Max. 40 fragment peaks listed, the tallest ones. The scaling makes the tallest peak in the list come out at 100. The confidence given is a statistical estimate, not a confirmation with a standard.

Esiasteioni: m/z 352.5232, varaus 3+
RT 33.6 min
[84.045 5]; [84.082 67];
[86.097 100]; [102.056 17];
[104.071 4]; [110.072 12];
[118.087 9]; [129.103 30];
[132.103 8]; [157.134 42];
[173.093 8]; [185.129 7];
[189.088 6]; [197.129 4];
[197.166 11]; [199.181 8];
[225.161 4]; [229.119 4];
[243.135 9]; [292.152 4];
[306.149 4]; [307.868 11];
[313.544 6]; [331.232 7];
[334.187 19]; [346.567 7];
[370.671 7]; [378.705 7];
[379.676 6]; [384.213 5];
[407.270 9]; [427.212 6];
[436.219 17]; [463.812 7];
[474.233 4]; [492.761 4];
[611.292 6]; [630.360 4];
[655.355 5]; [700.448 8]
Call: ALDTTRHEL
Est. probability: 99%
PTMs: none; Calculated monoisotopic mass: 1054.5407 Da; Explained intensity: 49%; Backbone bonds with an ion: 5 of 8; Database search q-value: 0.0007; Source protein: HAUS augmin-like complex subunit 8 (HAUS8, Q9BT25); Protein positions: 239-247; Organism: Homo sapiens; Residues the ladder does not order: T5-E8
Fragment assignments:
* 84.045 = imm(E-H2O)
* 86.097 = imm(L/I)
* 102.056 = imm(E)
* 110.072 = imm(H)
* 132.103 = y(1)
* 157.134 = a(2)
* 185.129 = b(2)
* 229.119 = int. LD
* 243.135 = y(2)-H2O
* 378.705 = y(6) 2+
* 427.212 = y(7)-H2O 2+
* 436.219 = y(7) 2+
* 474.233 = int. DTTR
* 492.761 = y(8) 2+
* 655.355 = y(5)

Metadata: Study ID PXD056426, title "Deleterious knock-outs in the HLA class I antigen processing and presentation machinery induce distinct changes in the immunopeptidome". Source organism: Homo sapiens. Sample conditions: strain: HAP1; material: cultured cells; extract: HLA class I immunopeptides (W6/32 immunoprecipitation). Digestion enzyme: none used. Spectra from Q Exactive HF, fragmentation method HCD.